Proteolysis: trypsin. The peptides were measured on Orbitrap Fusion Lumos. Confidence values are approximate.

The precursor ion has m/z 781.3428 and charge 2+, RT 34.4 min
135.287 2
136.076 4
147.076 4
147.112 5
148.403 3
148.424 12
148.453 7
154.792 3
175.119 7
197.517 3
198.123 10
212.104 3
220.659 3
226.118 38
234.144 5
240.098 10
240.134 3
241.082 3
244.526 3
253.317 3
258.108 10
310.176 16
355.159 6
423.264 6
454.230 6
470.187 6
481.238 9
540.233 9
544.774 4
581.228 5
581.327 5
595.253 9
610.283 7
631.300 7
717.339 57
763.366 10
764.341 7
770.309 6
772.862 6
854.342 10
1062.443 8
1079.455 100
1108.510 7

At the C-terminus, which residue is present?
Residue: lysine (K).

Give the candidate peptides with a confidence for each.
EQPQPQEDEGNYK
Conf.: 99%

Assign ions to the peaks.
y1 147.11
y2 310.18
y4 481.24
y5 610.28
y7 854.34
y9 1079.46
y9^2 540.23
b2 258.11
b3 355.16
y9-NH3 1062.44
y10-H2O^2 595.25
b2-H2O 240.10
b2-NH3 241.08
internal-QP-CO 198.12
internal-QP 226.12
internal-PQED 470.19
immonium Y 136.08

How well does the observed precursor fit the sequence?
The error is +1.2 ppm relative to the theoretical m/z of 781.3419.